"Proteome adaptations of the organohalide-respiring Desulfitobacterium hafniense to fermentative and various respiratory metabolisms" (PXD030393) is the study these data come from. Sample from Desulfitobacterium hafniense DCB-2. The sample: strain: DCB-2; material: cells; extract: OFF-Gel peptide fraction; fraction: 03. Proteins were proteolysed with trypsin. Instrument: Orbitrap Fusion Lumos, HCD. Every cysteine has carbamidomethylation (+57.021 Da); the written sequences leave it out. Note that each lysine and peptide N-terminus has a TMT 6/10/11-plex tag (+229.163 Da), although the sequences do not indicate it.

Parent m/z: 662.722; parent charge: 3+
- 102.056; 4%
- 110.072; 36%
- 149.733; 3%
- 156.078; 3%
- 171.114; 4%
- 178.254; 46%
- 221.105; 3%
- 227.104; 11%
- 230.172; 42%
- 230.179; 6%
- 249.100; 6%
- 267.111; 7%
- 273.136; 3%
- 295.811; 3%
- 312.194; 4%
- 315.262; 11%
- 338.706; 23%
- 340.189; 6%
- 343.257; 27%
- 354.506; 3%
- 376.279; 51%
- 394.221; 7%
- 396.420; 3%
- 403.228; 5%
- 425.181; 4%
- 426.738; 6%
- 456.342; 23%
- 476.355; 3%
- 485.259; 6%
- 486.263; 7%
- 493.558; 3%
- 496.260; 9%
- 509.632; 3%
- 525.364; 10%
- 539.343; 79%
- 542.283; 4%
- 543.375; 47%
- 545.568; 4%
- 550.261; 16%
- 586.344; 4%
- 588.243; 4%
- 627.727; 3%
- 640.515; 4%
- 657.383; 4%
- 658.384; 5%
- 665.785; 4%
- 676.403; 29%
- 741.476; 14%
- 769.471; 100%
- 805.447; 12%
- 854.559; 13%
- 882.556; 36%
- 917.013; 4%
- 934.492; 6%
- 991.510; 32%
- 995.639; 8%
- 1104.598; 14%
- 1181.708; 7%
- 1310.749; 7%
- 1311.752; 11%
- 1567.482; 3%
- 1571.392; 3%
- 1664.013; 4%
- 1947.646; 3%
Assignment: ILSPQ[+0.9840]ILGEEHYK (weak, 50%); alternatively ILSPQ[+0.9840]IIGEEHYK (weak, 50%)
Neutral mass: 1985.144 Da
Marked peaks (first sequence):
mz,ion
376.279,y1
539.343,y2
676.403,y3
338.706,y3 2+
805.447,y4
403.228,y4 2+
934.492,y5
991.510,y6
496.260,y6 2+
1104.598,y7
343.257,b1
456.342,b2
543.375,b3
769.471,b5
882.556,b6
995.639,b7
1181.708,b9
1310.749,b10
394.221,y4-H2O 2+
525.364,b3-H2O
315.262,a1
741.476,a5
854.559,a6
171.114,int(LG)
227.104,int(PQ[+0.9840])
249.100,int(EH-H2O)
267.111,int(EH)
340.189,int(PQ[+0.9840]I)
102.056,imm(E)
110.072,imm(H)
230.172,tag ion
1311.752,b10 isotope